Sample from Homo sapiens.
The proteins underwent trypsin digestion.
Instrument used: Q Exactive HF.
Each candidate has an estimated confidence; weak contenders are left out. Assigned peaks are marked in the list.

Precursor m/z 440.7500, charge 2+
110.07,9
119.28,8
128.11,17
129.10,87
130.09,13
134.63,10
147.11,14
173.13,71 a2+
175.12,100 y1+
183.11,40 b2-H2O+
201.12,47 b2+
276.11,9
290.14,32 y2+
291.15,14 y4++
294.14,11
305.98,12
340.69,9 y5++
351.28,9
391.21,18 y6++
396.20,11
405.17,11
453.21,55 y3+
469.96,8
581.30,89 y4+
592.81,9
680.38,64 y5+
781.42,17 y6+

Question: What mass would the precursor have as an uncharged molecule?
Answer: Computed: 879.485 Da. Method: (m/z − 1.00728) × 2.

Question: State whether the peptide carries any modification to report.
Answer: No, nothing to report.

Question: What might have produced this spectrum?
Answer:
* VTVKYDR, probability 99%

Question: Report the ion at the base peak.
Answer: For m/z 175.12, the assignment is y1+: the last residue (R), charge 1+.

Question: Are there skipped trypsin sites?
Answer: 1 (after K4).

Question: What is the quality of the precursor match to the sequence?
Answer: With a calculated m/z of 440.7480, the error comes to +4.6 ppm.

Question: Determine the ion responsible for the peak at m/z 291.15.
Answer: The signal at m/z 291.15 is annotated y4++: the last 4 residues (KYDR), charge 2+.